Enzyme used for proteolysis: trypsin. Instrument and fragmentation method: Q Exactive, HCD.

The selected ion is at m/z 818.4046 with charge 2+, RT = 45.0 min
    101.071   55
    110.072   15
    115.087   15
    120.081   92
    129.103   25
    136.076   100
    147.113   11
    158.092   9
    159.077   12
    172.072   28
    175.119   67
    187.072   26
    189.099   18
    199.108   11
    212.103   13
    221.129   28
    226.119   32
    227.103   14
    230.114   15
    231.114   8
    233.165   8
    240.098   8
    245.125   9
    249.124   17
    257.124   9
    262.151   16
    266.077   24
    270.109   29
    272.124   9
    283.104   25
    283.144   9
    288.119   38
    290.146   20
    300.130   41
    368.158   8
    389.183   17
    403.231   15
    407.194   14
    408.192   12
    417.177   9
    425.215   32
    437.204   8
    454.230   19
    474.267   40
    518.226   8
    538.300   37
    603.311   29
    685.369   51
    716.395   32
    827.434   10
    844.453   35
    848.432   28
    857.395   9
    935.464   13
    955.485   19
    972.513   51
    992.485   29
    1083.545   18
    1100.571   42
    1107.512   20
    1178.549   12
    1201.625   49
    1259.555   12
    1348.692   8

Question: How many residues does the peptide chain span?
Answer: The peptide is 14 residues long.

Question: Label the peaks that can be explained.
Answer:
m/z 120.081: imm F
m/z 175.119: y1
m/z 101.071: imm Q
m/z 972.513: y8
m/z 1201.625: y10
m/z 1100.571: y9
m/z 474.267: y4
m/z 288.119: b3
m/z 844.453: y7
m/z 716.395: y6
m/z 270.109: b3-H2O
m/z 603.311: y5
m/z 221.129: int. TF-CO
m/z 187.072: b2
m/z 290.146: y2
m/z 955.485: y8-NH3
m/z 1083.545: y9-NH3
m/z 249.124: int. TF
m/z 403.231: y3
m/z 230.114: int. TQ
m/z 212.103: int. TQ-H2O
m/z 159.077: a2
m/z 827.434: y7-NH3
m/z 257.124: int. QQ
m/z 158.092: y1-NH3
m/z 417.177: b4-H2O
m/z 518.226: b5-H2O
m/z 231.114: int. TF-H2O
m/z 1348.692: y11

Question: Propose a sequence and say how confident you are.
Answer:
- ADTFTQQQLEALDR (99%)

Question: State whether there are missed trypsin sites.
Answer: Missed cleavages: none.

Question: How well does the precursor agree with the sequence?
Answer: Calculated m/z: 818.4023; error: +2.8 ppm.